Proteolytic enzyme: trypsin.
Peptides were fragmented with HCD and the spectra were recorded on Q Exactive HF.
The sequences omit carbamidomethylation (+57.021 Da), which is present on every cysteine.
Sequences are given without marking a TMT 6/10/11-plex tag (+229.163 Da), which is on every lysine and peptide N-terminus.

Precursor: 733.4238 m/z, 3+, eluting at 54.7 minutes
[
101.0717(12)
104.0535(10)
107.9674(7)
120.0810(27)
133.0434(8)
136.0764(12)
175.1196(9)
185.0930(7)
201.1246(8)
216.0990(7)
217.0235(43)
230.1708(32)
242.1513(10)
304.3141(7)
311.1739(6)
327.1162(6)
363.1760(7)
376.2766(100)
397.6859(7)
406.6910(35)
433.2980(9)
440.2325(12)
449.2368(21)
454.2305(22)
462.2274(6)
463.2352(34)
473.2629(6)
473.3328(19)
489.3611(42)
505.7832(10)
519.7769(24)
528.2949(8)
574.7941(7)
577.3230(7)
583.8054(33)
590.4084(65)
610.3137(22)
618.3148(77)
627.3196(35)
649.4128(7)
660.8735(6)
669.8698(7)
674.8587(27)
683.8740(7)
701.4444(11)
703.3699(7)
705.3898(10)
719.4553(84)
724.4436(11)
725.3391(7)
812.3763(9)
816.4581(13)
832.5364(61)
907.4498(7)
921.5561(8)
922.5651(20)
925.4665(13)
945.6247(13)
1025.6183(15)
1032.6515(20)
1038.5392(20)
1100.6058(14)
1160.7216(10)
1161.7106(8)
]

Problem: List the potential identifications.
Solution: NEHN(+0.98)SILQSLLETLK (98%)

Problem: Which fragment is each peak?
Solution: Imm-Q = 101.0717, internal SI = 201.1246, internal QS = 216.0990, tag ion = 230.1708, internal LQ = 242.1513, b4^2+ = 363.1760, y1 = 376.2766, b5-H2O^2+ = 397.6859, b5^2+ = 406.6910, b6-H2O^2+ = 454.2305, b6^2+ = 463.2352, b2 = 473.2629, y2 = 489.3611, b7^2+ = 519.7769, b8-H2O^2+ = 574.7941, b8^2+ = 583.8054, y3 = 590.4084, b3 = 610.3137, b9-H2O^2+ = 618.3148, b9^2+ = 627.3196, b10-H2O^2+ = 674.8587, b10^2+ = 683.8740, y4-H2O = 701.4444, y4 = 719.4553, b4 = 725.3391, b5 = 812.3763, y5 = 832.5364, b6-H2O = 907.4498, b6 = 925.4665, y6 = 945.6247, y7 = 1032.6515, b7 = 1038.5392, y8 = 1160.7216

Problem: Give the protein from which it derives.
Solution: Kinesin light chain 1 (Klc1, P37285), residues 40 to 54.

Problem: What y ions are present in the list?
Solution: y1, y2, y3, y4, y5, y6, y7 and y8.

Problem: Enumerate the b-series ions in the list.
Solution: b2, b3, b4, b5, b6, b7, b8, b9 and b10.